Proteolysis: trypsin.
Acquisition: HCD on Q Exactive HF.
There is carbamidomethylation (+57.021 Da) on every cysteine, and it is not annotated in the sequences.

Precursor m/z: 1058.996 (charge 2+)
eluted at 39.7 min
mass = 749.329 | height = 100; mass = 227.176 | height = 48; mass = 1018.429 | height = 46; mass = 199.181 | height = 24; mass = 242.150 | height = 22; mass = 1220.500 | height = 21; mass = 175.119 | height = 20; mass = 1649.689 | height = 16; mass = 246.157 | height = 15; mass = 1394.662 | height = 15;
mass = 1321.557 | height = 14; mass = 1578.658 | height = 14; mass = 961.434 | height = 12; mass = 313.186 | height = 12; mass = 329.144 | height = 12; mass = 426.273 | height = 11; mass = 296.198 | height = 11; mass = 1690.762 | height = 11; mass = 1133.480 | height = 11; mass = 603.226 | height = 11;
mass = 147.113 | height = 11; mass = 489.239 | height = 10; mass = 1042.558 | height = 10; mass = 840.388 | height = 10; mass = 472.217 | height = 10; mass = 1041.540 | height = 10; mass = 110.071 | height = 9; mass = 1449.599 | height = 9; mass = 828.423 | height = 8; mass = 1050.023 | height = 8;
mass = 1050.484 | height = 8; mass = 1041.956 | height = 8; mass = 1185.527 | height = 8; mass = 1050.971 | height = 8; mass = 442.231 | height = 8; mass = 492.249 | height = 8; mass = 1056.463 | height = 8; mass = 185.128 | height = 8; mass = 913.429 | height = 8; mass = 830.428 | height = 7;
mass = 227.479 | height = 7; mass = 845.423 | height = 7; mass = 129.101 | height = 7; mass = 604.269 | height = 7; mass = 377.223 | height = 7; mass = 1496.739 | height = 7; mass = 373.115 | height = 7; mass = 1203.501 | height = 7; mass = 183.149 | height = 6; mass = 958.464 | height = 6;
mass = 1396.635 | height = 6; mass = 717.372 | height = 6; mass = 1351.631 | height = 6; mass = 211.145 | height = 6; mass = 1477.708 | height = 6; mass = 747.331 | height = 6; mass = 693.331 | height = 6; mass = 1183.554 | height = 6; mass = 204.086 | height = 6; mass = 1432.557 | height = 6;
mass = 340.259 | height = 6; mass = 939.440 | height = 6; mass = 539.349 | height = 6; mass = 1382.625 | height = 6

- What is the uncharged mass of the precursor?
  2115.977 Da, i.e. (m/z − 1.00728) × 2.

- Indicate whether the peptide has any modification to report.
  None to report.

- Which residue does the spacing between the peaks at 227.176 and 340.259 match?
  The peaks are 113.083 apart, matching leucine or isoleucine (L/I) with residue mass 113.084.

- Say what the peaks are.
  m/z 147.113: y1 +K
m/z 377.223: y3 +MV
m/z 492.249: y4 +D
m/z 749.329: y6 +PC
m/z 1018.429: y9 +GPD
m/z 1133.480: y10 +D
m/z 1220.500: y11 +S
m/z 1321.557: y12 +T
m/z 1449.599: y13 +Q
m/z 1578.658: y14 +E
m/z 1649.689: y15 +A
m/z 227.176: b2 +LL
m/z 340.259: b3 +I
m/z 539.349: b5 +QA
m/z 129.101: y1-18
m/z 1432.557: y13-17
m/z 1351.631: b13-17
m/z 199.181: a2
m/z 1050.484: precursor-17^2+
m/z 242.150: int IQ
m/z 313.186: int IQA
m/z 329.144: int QAE
m/z 426.273: int LIQA
m/z 442.231: int IQAE
m/z 603.226: int PCDMV

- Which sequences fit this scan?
  LLIQAEQTSDGPDPCDMVK - 99%

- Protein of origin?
  Calcium voltage-gated channel auxiliary subunit alpha2delta 1 (CACNA2D1, A0AAA9TH89), residues 1030 to 1048.